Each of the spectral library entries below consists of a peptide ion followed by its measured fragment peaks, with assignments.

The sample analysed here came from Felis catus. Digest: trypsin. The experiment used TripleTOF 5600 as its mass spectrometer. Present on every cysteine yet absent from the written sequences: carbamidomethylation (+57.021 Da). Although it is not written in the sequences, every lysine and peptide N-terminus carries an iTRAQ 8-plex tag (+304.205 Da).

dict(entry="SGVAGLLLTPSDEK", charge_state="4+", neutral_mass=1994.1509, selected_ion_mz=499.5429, peaks=[(129.103, 6, "int GV-CO"), (139.087, 7), (143.113, 7), (143.121, 4), (145.103, 4), (147.112, 6), (149.117, 5), (153.108, 8), (157.098, 12, "int GV"), (171.113, 8, "int VA"), (185.094, 8), (197.128, 6, "int LT-H2O"), (199.109, 6, "int TP"), (199.183, 14), (201.185, 19), (203.184, 14), (205.193, 13), (215.138, 8, "int LT"), (219.196, 15), (221.197, 8), (223.203, 8), (227.177, 11, "int LL"), (242.151, 9, "int AGL"), (258.144, 5), (282.111, 10), (284.201, 6), (300.120, 13, "int PSD"), (305.209, 9, "intact tag"), (310.190, 4), (344.171, 4), (374.234, 14), (392.242, 18, "b1"), (401.168, 5, "int TPSD"), (421.256, 4), (429.165, 6), (431.253, 19, "b2-H2O"), (448.267, 4), (449.263, 72, "b2"), (451.312, 35, "y1"), (520.336, 26, "a3"), (548.329, 54, "b3"), (562.351, 11, "y2-H2O"), (580.339, 9), (580.364, 16, "y2"), (619.357, 19), (619.383, 10, "b4"), (658.380, 4, "b5-H2O"), (676.391, 100, "b5"), (677.368, 6, "y3-H2O"), (695.382, 12, "y3"), (761.477, 16, "a6"), (761.505, 5), (764.404, 4, "y4-H2O"), (782.399, 16), (782.427, 15, "y4"), (789.447, 15), (789.474, 48, "b6"), (789.504, 6), (861.458, 4, "y5-H2O"), (879.467, 13), (879.477, 8, "y5"), (902.545, 12), (902.576, 7, "b7"), (902.597, 4)])
Estimated confidence: almost certain, 99%

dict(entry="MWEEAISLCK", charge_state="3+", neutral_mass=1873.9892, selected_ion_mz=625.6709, peaks=[(102.056, 17), (130.066, 35), (136.075, 24), (139.085, 22), (143.098, 20), (143.112, 26), (145.095, 17), (145.110, 20), (147.109, 31), (149.118, 17), (157.092, 20), (159.092, 64, "imm(W)"), (170.062, 17), (201.117, 22), (201.183, 66), (203.185, 53), (205.187, 35), (219.195, 50), (221.199, 24), (223.200, 39), (259.097, 24), (305.208, 72), (390.297, 17), (393.164, 17), (418.286, 29), (418.308, 33), (419.238, 33), (419.252, 26), (419.269, 28), (420.230, 48), (434.275, 19), (436.250, 63, "b1"), (451.310, 100), (451.323, 35, "y1"), (468.273, 29), (532.339, 39), (533.316, 31), (550.369, 22), (562.328, 18), (564.404, 17), (594.331, 18, "a2"), (598.367, 37), (611.351, 59, "y2"), (622.316, 22), (722.422, 17), (734.430, 20), (751.366, 33), (751.384, 39, "b3"), (752.355, 17), (758.432, 28), (806.441, 29), (808.451, 17), (811.461, 59, "y4"), (813.438, 19), (880.383, 29), (880.408, 28, "b4"), (880.433, 35), (939.444, 33), (951.451, 28, "b5"), (951.489, 33), (952.429, 17), (960.498, 24), (1123.551, 24), (1260.631, 17)])
Estimated confidence: almost certain, 99%